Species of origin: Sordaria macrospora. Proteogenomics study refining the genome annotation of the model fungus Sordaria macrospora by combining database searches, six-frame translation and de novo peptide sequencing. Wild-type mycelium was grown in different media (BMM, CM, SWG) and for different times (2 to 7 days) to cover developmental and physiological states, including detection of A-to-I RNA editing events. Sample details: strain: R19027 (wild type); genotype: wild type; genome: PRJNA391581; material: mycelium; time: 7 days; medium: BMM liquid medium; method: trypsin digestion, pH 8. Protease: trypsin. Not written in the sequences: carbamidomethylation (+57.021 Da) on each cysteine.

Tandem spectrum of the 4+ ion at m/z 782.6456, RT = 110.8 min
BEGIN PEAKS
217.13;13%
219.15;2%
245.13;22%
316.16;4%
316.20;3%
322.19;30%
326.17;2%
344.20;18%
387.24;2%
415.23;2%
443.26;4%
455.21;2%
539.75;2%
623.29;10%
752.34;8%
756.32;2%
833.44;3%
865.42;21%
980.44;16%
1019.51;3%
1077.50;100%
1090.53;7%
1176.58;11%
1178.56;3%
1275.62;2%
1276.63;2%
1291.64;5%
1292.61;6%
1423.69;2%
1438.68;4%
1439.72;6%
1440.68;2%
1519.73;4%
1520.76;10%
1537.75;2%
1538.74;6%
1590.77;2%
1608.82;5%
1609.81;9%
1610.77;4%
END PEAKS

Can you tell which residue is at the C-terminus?
Arginine (R)

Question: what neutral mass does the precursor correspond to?
That works out to 3126.553 Da: (m/z − 1.00728) × 4.

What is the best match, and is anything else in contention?
GLDTPIHVDAASGGFVAPFVVPDLEWDFR
Match confidence: almost certain, 99%

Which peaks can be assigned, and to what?
217.13 (int(PF-CO)), 245.13 (int(PF)), 316.16 (int(APF)), 322.19 (y2+), 326.17 (int(PDL)), 344.20 (int(PFV)), 415.23 (int(FVAP)), 443.26 (int(PFVV)), 455.21 (int(PDLE)), 623.29 (y4+), 752.34 (y5+), 833.44 (b8+), 865.42 (y6+), 980.44 (y7+), 1019.51 (b10+), 1077.50 (y8+), 1090.53 (b11+), 1176.58 (y9+), 1275.62 (y10+), 1276.63 (y10+ 13C), 1291.64 (b14+), 1438.68 (b15+), 1519.73 (y12+), 1537.75 (b16+), 1590.77 (y13+), 1608.82 (b17+), 1609.81 (b17+ 13C)

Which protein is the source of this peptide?
Glutamate decarboxylase (SMACR_12755, A0A8S8ZNC3), residues 260 to 288.

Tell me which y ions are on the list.
y2, y4, y5, y6, y7, y8, y9, y10, y12 and y13.